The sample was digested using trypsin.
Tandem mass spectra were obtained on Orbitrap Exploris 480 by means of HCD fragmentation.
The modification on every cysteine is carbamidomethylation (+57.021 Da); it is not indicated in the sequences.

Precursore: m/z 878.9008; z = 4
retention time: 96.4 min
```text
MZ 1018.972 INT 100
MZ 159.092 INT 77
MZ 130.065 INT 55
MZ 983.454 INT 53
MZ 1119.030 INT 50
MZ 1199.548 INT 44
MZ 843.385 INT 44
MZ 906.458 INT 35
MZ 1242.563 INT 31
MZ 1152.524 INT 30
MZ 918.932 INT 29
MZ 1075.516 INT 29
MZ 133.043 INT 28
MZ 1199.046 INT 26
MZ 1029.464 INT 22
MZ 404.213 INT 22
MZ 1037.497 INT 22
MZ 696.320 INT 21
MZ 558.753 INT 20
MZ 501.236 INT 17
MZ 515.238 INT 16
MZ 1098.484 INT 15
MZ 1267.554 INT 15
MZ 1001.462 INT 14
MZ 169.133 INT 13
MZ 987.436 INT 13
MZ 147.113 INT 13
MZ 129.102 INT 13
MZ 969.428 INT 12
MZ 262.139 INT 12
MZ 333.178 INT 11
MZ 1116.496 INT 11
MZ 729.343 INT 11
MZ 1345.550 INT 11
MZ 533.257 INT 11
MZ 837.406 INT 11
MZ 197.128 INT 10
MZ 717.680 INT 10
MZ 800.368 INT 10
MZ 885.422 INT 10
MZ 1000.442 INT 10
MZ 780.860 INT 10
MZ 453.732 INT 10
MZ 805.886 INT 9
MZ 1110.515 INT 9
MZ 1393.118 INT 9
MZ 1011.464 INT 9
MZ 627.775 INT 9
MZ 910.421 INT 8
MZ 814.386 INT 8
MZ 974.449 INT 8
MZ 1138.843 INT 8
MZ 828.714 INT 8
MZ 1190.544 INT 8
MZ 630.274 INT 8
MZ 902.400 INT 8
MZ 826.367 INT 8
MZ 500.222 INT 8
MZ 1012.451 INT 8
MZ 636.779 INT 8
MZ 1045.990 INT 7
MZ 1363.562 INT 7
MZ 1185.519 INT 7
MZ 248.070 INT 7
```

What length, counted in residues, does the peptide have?
31 residues in total.

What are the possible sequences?
VPTSNTEGGWSCSLAEYIRHN[Deamidated]DMPIYEAADK
Certainty: 90%
Lower-ranked matches: none

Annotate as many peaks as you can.
129.10 -> y1-H2O, 133.04 -> imm C(cam), 147.11 -> y1, 159.09 -> imm W, 169.13 -> a2, 197.13 -> b2, 248.07 -> internal SC, 262.14 -> y2, 333.18 -> y3, 404.21 -> y4, 453.73 -> y8^2, 533.26 -> y5, 630.27 -> internal PTSNTE, 696.32 -> y6, 729.34 -> b7, 780.86 -> y13^2, 828.71 -> y21^3, 837.41 -> y14^2, 843.39 -> b9, 906.46 -> y8, 910.42 -> y15-NH3^2, 918.93 -> y15^2, 974.45 -> y16-H2O^2, 983.45 -> y16^2, 1018.97 -> y17^2, 1029.46 -> b10, 1037.50 -> y9, 1045.99 -> b19-H2O^2, 1075.52 -> y18^2, 1098.48 -> b11-H2O, 1110.52 -> y19-NH3^2, 1116.50 -> b11, 1119.03 -> y19^2, 1152.52 -> y10, 1190.54 -> y20-NH3^2, 1199.05 -> y20^2, 1199.55 -> y20^2 iso1, 1242.56 -> y21^2, 1267.55 -> y11, 1345.55 -> b13-H2O, 1363.56 -> b13

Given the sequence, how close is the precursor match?
Since the calculated m/z is 878.8988, the error works out to +2.3 ppm.